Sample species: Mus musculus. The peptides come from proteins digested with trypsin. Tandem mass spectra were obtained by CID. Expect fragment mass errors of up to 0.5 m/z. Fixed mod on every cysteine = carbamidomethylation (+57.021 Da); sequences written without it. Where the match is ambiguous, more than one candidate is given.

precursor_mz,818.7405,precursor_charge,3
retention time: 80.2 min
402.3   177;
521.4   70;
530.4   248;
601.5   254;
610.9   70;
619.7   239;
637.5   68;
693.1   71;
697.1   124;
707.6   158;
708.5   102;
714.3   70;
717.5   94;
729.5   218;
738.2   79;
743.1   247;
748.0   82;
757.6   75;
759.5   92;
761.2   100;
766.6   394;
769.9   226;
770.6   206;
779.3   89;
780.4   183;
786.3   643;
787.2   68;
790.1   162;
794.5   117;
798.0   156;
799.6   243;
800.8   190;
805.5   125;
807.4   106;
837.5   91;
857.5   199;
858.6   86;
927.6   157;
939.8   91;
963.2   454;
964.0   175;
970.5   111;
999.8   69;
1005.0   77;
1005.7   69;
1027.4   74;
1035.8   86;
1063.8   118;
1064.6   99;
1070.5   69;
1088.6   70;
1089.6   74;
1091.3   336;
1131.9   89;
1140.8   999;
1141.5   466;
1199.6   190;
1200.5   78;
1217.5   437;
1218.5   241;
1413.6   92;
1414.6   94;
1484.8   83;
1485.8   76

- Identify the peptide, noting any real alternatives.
  LTIEEDEEEEPVALQQAQQVR
How sure: 0.99
Not ruled out: none

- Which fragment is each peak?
  y_3+ at 402.3 | y_4+ at 530.4 | y_5+ at 601.5 | y_6+ at 729.5 | y_7+ at 857.5 | y_8+ at 970.5 | y_9++ at 521.4 | y_11++ at 619.7 | y_17++ at 999.8 | b_9+ at 1088.6 | b_10+ at 1217.5 | b_12+ at 1413.6 | b_12++ at 707.6 | b_13+ at 1484.8 | b_13++ at 743.1 | b_14++ at 799.6 | b_16++ at 927.6 | b_17++ at 963.2 | b_19++ at 1091.3 | b_9-H2O+ at 1070.5 | b_10-H2O+ at 1199.6 | b_20-H2O++ at 1131.9 | b_20++ or y_10+ at 1140.8 | y_7+ 13C at 858.6 | b_10-H2O+ 13C at 1200.5 | b_10+ 13C at 1218.5 | b_12+ 13C at 1414.6 | b_13+ 13C at 1485.8

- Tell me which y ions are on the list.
  y3, y4, y5, y6, y7, y8, y9, y11 and y17.

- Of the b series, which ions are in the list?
  b9, b10, b12, b13, b14, b16, b17 and b19.

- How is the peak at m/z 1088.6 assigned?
  What appears at m/z 1088.6 is b_9+, namely the first 9 residues (LTIEEDEEE), charge 1+.